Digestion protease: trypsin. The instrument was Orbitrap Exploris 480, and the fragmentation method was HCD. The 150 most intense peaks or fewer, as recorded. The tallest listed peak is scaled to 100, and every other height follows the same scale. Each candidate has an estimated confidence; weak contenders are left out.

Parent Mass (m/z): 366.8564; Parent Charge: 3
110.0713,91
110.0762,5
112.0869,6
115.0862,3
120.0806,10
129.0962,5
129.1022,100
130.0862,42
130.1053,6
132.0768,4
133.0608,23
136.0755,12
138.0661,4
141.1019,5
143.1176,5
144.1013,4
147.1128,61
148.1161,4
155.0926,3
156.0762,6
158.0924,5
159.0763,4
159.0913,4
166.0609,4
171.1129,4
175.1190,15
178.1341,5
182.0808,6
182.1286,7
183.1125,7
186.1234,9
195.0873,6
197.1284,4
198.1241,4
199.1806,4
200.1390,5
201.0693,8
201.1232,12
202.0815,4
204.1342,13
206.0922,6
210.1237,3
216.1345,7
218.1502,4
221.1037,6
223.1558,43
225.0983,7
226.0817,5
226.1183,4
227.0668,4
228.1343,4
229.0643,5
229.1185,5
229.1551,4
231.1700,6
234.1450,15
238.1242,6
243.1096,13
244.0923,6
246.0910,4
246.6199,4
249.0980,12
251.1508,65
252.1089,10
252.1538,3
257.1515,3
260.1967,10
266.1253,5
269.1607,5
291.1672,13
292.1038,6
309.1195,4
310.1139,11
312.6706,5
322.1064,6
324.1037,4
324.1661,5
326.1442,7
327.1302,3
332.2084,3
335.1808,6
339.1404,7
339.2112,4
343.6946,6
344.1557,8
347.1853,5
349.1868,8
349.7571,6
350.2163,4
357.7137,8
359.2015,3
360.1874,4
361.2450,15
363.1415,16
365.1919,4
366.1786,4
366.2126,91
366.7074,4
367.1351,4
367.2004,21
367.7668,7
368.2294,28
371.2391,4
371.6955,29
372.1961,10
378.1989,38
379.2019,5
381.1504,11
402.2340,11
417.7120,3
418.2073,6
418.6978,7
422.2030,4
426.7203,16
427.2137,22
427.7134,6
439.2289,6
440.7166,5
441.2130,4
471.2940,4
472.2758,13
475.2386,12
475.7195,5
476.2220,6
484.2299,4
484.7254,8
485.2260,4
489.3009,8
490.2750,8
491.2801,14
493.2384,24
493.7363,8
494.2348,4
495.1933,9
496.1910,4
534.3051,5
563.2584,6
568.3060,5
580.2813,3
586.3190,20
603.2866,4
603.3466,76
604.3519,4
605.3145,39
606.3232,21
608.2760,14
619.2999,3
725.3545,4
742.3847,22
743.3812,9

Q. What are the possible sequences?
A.
#1 LDQHNISGSK - 99%

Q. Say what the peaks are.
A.
y1 147.1128
y2 234.1450
y3 291.1672
y4 378.1989
y5 491.2801
y7 742.3847
y7++ 371.6955
y9++ 493.2384
b2 229.1185
b5 608.2760
y1-H2O 129.1022
y1-NH3 130.0862
y2-H2O 216.1345
y4-H2O 360.1874
y7-NH3 725.3545
y8-H2O++ 426.7203
y8-NH3++ 427.2137
y9-H2O++ 484.2299
y9-NH3++ 484.7254
b4-H2O 476.2220
a2 201.1232
a5 580.2813
internal HNI 365.1919
internal DQH 381.1504
internal DQHN 495.1933
Imm-H 110.0713
y1-H2O isotope 130.1053
y1 isotope 148.1161
y7++ isotope 372.1961
y4 isotope 379.2019
y8-NH3++ isotope 427.7134
y9-NH3++ isotope 485.2260
y9++ isotope 493.7363
y9++ 2nd isotope 494.2348
y7 isotope 743.3812